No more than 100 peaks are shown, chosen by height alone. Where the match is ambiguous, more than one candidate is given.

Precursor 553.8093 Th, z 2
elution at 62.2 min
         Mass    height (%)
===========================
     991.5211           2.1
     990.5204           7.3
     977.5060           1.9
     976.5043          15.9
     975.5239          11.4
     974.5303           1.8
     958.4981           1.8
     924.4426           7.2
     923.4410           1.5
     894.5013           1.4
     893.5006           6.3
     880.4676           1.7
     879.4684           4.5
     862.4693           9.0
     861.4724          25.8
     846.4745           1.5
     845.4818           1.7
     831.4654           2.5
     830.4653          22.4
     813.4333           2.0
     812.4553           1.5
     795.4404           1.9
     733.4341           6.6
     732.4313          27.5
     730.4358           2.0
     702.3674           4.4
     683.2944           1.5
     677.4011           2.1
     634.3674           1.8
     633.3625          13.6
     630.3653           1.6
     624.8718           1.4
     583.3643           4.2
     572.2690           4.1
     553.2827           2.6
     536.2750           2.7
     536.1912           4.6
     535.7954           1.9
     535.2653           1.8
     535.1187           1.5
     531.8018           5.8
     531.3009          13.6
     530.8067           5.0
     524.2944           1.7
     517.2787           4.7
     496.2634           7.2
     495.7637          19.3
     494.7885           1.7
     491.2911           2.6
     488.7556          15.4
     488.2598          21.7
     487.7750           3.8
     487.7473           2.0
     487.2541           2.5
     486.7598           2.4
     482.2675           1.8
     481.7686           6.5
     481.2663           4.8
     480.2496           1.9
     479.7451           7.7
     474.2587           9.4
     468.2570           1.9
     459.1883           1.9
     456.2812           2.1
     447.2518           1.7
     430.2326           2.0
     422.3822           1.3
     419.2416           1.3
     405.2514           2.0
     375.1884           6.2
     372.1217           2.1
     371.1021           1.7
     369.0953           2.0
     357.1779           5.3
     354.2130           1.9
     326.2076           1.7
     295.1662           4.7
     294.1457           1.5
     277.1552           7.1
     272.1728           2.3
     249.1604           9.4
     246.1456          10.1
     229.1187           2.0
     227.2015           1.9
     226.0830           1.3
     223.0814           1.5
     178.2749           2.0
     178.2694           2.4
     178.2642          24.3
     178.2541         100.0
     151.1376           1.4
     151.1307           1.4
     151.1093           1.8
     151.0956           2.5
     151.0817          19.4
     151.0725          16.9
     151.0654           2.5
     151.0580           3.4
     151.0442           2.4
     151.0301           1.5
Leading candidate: YLKDIVENL
Reliability: 99%
Modifications: none; Formula: C51H83N11O16; Calculated mass: 1105.6019 Da; Error: +1.9 ppm; Bonds covered: 6 of 8; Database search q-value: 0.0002; From protein: HAUS augmin-like complex subunit 3 (HAUS3, Q68CZ6); Species: Homo sapiens
Fragment ions: 229.1187 -> y2-NH3+, 246.1456 -> y2+, 249.1604 -> a2+, 277.1552 -> b2+, 357.1779 -> y3-H2O+, 375.1884 -> y3+, 405.2514 -> b3+, 456.2812 -> internal KDIV, 474.2587 -> y4+, 479.7451 -> b8-NH3++, 480.2496 -> b8-NH3++ isotope, 488.2598 -> b8++, 633.3625 -> b5+, 634.3674 -> b5+ isotope, 702.3674 -> y6+, 732.4313 -> b6+, 733.4341 -> b6+ isotope, 812.4553 -> y7-H2O+, 813.4333 -> y7-NH3+, 830.4653 -> y7+, 831.4654 -> y7+ isotope, 861.4724 -> b7+, 862.4693 -> b7+ isotope, 958.4981 -> b8-NH3+, 975.5239 -> b8+

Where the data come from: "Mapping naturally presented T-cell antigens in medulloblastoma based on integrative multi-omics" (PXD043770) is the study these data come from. The material is from Homo sapiens. Recorded for this sample: material: brain tumor tissue; clinical group: medulloblastoma; extract: HLA class I immunoprecipitation (W6/32). Peptides analyzed as is, no protease digest. Acquisition: CID on Orbitrap Fusion Lumos.